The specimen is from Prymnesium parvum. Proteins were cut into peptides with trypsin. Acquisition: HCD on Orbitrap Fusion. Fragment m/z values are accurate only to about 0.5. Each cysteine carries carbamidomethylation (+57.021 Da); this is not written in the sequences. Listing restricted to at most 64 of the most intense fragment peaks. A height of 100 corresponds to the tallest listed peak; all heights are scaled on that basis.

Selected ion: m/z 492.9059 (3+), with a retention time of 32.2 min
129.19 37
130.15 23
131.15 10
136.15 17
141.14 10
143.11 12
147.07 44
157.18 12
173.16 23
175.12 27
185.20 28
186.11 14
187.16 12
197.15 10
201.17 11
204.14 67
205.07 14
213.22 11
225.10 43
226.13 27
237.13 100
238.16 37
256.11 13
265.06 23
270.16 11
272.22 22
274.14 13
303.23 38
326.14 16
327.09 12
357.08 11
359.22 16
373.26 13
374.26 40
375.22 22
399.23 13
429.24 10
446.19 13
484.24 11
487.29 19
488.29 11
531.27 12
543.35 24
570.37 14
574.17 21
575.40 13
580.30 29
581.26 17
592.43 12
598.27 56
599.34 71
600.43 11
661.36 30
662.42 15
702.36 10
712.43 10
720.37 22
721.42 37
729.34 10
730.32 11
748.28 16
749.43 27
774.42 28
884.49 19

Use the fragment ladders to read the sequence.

The neutral mass calculated from the precursor m/z 492.9059 and charge 3+ is 1475.696 Da.

y-ion series, C-terminus onward, starting at 19.018 (water plus a proton):
y1 147.07: +128.05 = K/Q
y2 204.14: +57.07 = G
y3 303.23: +99.09 = V
y4 374.26: +71.03 = A
y5 487.29: +113.03 = L/I
y7 661.36: +174.07 = a mass that would fit S + S
Difference between MH+ and the last y ion: 815.34 = a gap (residues unknown)

Starting from a proton (1.007), the b series reads from the N-terminus:
b2 225.10: +224.09 = a gap consistent with H + S
b3 326.14: +101.04 = T
b5 484.24: +158.10 = a gap consistent with A + S, or G + T
b? 598.27: +114.03 = a mass that would fit N, or G + G
b? 729.34: +131.07 = M

The complement of y 661.36 lies 87.01 from b 729.34: S

Sequence with mass gaps: <gap 224.09>T<gap 158.10><gap 114.03>MS<gap 174.07>LAVG(K/Q). Any L could be I.

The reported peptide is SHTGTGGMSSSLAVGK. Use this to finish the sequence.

224.09 Da is SH, whose residues add up to 224.091.
158.10 Da is GT, whose residues add up to 158.069.
114.03 Da is GG, whose residues add up to 114.043.
174.07 Da is SS, whose residues add up to 174.064.
The whole peptide comes to 1475.704 Da, against 1475.696 measured.

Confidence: firm, 99%
Matched peaks:
mz,ion
129.19,y1-H2O+
147.07,y1+
197.15,a2+
204.14,y2+
225.10,b2+
303.23,y3+
326.14,b3+
374.26,y4+
484.24,b5+
487.29,y5+
543.35,b12-H2O++
598.27,b7+
661.36,y7+
662.42,y7+ isotope
729.34,b8+